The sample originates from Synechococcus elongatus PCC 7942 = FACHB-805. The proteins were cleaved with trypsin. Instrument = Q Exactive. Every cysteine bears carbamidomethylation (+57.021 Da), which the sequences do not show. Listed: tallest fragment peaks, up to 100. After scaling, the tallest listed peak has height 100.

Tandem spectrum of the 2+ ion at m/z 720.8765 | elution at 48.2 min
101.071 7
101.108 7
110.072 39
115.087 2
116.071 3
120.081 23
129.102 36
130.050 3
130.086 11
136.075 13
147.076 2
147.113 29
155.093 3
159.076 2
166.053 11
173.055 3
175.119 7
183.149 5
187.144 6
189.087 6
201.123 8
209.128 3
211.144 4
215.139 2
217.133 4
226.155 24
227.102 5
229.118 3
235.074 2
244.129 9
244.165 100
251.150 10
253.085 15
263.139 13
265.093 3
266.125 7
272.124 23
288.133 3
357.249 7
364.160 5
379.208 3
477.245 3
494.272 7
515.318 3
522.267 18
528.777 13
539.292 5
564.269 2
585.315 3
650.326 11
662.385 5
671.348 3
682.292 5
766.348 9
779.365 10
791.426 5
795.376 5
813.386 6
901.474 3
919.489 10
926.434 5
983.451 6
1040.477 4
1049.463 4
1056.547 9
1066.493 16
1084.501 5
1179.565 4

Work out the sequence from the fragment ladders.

The precursor m/z of 720.8765 at charge 2+ translates to a neutral mass of 1439.738 Da.

Here is the y series, read from the C-terminus and starting from water plus a proton (19.018):
y1 147.113: +128.095 = K
y2 244.165: +97.052 = P
y3 357.249: +113.084 = L/I
y5 515.318: +158.069 = possibly A + S, or G + T (order not shown)
y6 662.385: +147.067 = F
y7 791.426: +129.041 = E
y8 919.489: +128.063 = Q
y9 1056.547: +137.058 = H
Whole peptide (MH+) minus the last y ion: 384.20 = an unread stretch

b ladder from the N-terminus, baseline proton = 1.007:
b2 173.055: +172.048 = possibly D + G (order not shown)
b3 272.124: +99.069 = V
b5 522.267: +250.143 = possibly H + L/I (order not shown)
b6 650.326: +128.059 = Q
b7 779.365: +129.039 = E
b8 926.434: +147.069 = F
b9 983.451: +57.017 = G
b10 1084.501: +101.050 = T
What remains between the final b ion and the whole peptide (MH+, less water)? 338.23 = an unread stretch

From b 272.124, y 1056.547 and the neutral mass: 113.08 = L/I

Reading, N- to C-terminus: [gap 172.048]VLHQEFGTLPK (unresolved stretches are given as masses). I and L are not distinguished.

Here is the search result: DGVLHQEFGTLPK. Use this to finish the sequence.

DG weighs 172.048, for the gap of 172.048.
Total: 1439.741 Da calculated, 1439.738 Da from the precursor.

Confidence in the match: 99%
Peak annotations: 244.165 is y2+, 110.072 is immonium H, 129.102 is y1-H2O+, 147.113 is y1+, 226.155 is y2-H2O+, 272.124 is b3+, 120.081 is immonium F, 522.267 is b5+, 1066.493 is b10-H2O+, 528.777 is y9++, 650.326 is b6+, 130.086 is y1-NH3+, 251.150 is internal LH, 779.365 is b7+, 919.489 is y8+, 244.129 is a3+, 1056.547 is y9+, 266.125 is internal HQ, 357.249 is y3+, 101.108 is immonium K, 494.272 is a5+, 101.071 is immonium Q, 187.144 is internal TL-CO, 983.451 is b9+, 183.149 is internal LP-CO, 791.426 is y7+, 926.434 is b8+, 662.385 is y6+, 1084.501 is b10+, 211.144 is internal LP, 173.055 is b2+, 379.208 is internal LHQ, 515.318 is y5+, 585.315 is y10++, 901.474 is y8-H2O+, 215.139 is internal TL, 159.076 is internal GT